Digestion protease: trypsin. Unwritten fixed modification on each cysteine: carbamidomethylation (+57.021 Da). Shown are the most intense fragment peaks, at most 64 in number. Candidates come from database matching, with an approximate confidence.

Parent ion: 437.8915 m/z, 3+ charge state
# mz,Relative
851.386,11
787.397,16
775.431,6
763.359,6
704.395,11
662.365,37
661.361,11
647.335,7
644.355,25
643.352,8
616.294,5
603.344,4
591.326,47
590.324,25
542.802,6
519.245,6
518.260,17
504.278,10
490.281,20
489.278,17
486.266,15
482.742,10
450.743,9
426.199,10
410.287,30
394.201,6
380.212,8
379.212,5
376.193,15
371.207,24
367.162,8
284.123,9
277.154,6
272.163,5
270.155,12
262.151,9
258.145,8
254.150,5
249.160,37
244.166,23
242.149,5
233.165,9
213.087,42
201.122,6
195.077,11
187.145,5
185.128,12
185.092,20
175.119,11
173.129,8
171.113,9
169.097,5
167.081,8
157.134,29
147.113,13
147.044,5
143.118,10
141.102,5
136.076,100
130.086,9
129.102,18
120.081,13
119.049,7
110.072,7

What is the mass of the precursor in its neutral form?
The m/z less the proton mass (1.00728), all multiplied by 3, is 1310.653 Da.

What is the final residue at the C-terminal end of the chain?
It is lysine (K).

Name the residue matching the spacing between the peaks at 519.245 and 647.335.
Here the gap is 128.090, a match for lysine (K) with its residue mass of 128.095.

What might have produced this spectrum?
YLALGM(+15.99)KNEEK
Certainty: 0.95
Also possible: YIALGM(+15.99)KNEEK, 0.05

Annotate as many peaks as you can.
y1 147.113, y4 519.245, y5 647.335, y7 851.386, y7^2 426.199, y8^2 482.742, y9^2 518.260, b2 277.154, y1-18 129.102, y1-17 130.086, y2-18 258.145, y7-64 787.397, y7-64^2 394.201, y8-64^2 450.743, a2 249.160, int. ALG 242.149, immonium Y 136.076

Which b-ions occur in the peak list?
b2.